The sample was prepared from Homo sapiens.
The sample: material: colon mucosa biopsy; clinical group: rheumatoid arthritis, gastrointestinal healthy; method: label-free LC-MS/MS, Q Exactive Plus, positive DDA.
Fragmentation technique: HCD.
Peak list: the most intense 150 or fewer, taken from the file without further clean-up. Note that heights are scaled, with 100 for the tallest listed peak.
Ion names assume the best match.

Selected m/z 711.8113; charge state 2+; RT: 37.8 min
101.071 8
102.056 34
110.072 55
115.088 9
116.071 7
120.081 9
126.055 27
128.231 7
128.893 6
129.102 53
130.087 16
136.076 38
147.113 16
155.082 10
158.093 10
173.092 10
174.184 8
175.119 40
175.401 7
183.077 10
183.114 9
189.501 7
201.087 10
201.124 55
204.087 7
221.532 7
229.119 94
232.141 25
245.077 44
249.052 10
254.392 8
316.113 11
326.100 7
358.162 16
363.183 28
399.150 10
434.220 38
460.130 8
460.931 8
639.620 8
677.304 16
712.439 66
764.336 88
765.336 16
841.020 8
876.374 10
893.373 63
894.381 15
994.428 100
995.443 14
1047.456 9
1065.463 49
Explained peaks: 994.428 y9+, 229.119 b2+, 764.336 y7+, 893.373 y8+, 201.124 a2+, 1065.463 y10+, 245.077 int(DE), 175.119 y1+, 434.220 y4+, 102.056 immonium E, 363.183 y3+, 232.141 y2+, 358.162 b3+, 677.304 y6+, 765.336 y7+ isotope, 894.381 y8+ isotope, 316.113 int(DEA), 183.077 int(EA-H2O), 158.093 y1-NH3+, 155.082 int(AT-H2O), 201.087 int(EA), 173.092 int(AT), 1047.456 y10-H2O+
Ranking:
  LDEATESNEAMGR | almost certain
Chemical formula: C55H91N17O25S
Theoretical neutral mass: 1421.6093 Da
Precursor error: -0.9 ppm
Bonds covered: 10 of 12
Observed mass: 1421.608 Da
Order taken from the database: L1-D2, N8-E9